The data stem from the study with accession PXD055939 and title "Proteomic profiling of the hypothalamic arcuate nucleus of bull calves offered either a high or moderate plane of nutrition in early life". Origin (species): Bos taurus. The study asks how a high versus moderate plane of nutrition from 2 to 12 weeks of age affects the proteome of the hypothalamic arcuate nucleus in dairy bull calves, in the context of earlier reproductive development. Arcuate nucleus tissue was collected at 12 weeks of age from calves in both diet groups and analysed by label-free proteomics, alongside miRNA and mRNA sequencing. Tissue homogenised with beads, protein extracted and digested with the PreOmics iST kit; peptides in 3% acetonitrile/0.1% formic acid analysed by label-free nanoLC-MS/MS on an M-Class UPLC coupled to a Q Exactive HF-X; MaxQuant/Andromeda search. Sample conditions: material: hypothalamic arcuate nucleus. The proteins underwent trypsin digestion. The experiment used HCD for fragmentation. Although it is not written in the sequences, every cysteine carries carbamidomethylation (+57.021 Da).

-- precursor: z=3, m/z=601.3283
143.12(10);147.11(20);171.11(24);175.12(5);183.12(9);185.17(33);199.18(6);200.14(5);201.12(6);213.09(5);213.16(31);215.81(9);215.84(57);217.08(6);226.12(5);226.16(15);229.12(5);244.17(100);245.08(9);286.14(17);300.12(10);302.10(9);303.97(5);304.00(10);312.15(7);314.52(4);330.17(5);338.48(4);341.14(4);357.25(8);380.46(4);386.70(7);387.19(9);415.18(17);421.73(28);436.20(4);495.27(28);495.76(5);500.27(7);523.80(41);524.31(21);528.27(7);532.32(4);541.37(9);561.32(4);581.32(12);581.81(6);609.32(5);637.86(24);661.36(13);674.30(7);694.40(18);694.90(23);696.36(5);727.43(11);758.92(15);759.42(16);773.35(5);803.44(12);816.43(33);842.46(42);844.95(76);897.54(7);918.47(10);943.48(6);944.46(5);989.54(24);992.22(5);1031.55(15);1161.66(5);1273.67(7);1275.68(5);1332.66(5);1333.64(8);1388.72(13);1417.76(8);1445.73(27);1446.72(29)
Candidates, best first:
  LGDEILDYRDLAALPK | 99%
Modified residues: none
Elemental formula: C81H132N20O26
Theoretical neutral mass: 1800.9622 Da
Precursor mass error: +0.5 ppm
Intensity explained: 50%
Bonds covered: 11 of 15
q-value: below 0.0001
Protein: Actin binding LIM protein family member 2 (ABLIM2, F1N6Q2)
Location: 303-318
Residues whose order the peaks leave open: Y8-R9, D10-A13
Ions assigned: y1 (147.11), y2 (244.17), y3 (357.25), y7 (727.43), y9^2 (523.80), y10^2 (581.32), y11^2 (637.86), y12^2 (694.40), y13^2 (758.92), y14^2 (816.43), y15^2 (844.95), b2 (171.11), b3 (286.14), b4 (415.18), b5 (528.27), b13 (1445.73), y2-18 (226.16), a2 (143.12), a4 (387.19), a5 (500.27), internal LD-28 (201.12), internal DE-28 (217.08), internal LD (229.12), internal DE (245.08), internal GDE (302.10), y12^2+i (694.90), y13^2+i (759.42)